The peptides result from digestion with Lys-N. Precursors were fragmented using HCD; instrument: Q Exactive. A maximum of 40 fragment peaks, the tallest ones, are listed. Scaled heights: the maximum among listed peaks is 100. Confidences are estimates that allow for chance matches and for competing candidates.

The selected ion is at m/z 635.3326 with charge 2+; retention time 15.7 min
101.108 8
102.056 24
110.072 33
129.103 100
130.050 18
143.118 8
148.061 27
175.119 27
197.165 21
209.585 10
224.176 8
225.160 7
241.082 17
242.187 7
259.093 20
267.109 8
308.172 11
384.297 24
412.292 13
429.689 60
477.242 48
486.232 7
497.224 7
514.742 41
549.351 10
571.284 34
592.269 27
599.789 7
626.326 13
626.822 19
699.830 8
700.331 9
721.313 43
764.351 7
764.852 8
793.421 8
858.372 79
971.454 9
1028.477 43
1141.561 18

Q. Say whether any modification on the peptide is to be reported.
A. No, there is none to report.

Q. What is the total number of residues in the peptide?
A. Length: 11 residues.

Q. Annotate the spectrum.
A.
mz,ion
175.12,y1
477.24,y4
592.27,y5
721.31,y6
858.37,y7
429.69,y7^2
971.45,y8
486.23,y8^2
1028.48,y9
514.74,y9^2
1141.56,y10
571.28,y10^2
242.19,b2
412.29,b4
549.35,b5
793.42,b7
224.18,b2-H2O
225.16,b2-NH3
101.11,a1
384.30,a4
626.33,p-H2O^2
626.82,p-NH3^2
267.11,HE internal
308.17,GIH internal
102.06,imm E
110.07,imm H

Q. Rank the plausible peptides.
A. KLGIHEDSTNR
Posterior probability: 99%